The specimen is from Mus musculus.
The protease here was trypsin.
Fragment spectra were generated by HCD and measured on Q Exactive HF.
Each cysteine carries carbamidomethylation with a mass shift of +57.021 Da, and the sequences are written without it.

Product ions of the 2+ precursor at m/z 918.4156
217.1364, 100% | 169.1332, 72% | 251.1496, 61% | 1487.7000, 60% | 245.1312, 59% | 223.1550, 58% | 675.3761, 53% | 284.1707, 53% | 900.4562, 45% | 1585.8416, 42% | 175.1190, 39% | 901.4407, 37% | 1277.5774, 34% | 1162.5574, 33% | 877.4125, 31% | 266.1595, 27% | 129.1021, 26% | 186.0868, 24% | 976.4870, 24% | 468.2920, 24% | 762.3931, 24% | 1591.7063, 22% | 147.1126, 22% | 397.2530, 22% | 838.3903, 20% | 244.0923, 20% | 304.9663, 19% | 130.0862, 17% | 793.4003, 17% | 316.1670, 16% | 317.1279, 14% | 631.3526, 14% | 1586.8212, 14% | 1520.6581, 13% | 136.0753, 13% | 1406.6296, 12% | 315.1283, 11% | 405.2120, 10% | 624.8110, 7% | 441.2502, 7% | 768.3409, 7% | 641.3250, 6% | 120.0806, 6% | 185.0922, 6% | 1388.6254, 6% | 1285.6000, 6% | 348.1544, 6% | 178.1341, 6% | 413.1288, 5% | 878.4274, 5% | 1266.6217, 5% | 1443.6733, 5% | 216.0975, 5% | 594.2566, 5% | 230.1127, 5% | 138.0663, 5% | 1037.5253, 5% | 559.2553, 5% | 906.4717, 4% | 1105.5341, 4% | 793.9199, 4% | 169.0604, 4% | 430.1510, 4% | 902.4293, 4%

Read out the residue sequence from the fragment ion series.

The 2+ precursor at m/z 918.4156 corresponds to a neutral mass of 1834.817 Da.

Reading from the C-terminal end, the y series starts at water plus a proton (19.018):
y1 147.1126: +128.0948 = K
y2 284.1707: +137.0581 = H
y3 397.2530: +113.0823 = L/I
y4 468.2920: +71.0390 = A
y5 631.3526: +163.0606 = Y
y6 762.3931: +131.0405 = M
y7 877.4125: +115.0194 = D
y8 976.4870: +99.0745 = V
y9 1105.5341: +129.0471 = E
y10 1162.5574: +57.0233 = G
y11 1277.5774: +115.0200 = D
y12 1406.6296: +129.0522 = E
y13 1520.6581: +114.0285 = N
y14 1591.7063: +71.0482 = A
MH+ exceeds the last y ion by 244.12, corresponding to possibly F + P, or L/I + M (order not shown)

Beginning at a proton (1.007), read the b ions from the N-terminus:
b2 245.1312: +244.1239 = possibly F + P, or L/I + M (order not shown)
b3 316.1670: +71.0358 = A
b5 559.2553: +243.0883 = possibly D + Q, or E + N, or G + W (order not shown)

Partial sequence: {244.1239}ANEDGEVDMYALHK. I and L are not distinguished.

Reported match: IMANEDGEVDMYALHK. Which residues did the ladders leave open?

Gap 244.1239 -> IM (244.125)
The whole peptide comes to 1834.823 Da, against 1834.817 measured.

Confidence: confident, 99%
Peak annotations: 147.11 y1; 284.17 y2; 397.25 y3; 468.29 y4; 631.35 y5; 762.39 y6; 877.41 y7; 976.49 y8; 1105.53 y9; 1162.56 y10; 1277.58 y11; 1406.63 y12; 1520.66 y13; 1591.71 y14; 245.13 b2; 316.17 b3; 559.26 b5; 129.10 y1-H2O; 130.09 y1-NH3; 266.16 y2-H2O; 1388.63 y12-H2O; 217.14 a2; 186.09 int AN; 216.10 int NE-CO; 223.16 int LH-CO; 244.09 int NE; 251.15 int LH; 315.13 int ANE; 317.13 int MAN; 136.08 Imm-Y